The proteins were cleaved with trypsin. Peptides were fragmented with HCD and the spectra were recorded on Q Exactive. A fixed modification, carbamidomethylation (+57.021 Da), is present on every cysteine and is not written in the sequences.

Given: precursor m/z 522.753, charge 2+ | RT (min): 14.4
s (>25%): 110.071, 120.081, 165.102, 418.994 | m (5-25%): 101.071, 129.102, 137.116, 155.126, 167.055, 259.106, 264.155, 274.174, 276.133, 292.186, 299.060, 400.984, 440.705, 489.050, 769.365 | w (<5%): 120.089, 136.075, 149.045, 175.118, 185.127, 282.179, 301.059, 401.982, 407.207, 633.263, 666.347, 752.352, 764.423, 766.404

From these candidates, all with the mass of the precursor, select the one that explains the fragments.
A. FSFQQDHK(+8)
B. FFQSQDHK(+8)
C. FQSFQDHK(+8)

FQSFQDHK(+8), labeled C.

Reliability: 99%
Annotated peaks:
120.08 imm F
110.07 imm H
292.19 y2
769.37 y6
101.07 imm Q
276.13 b2
274.17 y2-H2O
155.13 y1
137.12 y1-H2O
259.11 b2-NH3
440.71 y7-NH3^2
407.21 y3
752.35 y6-NH3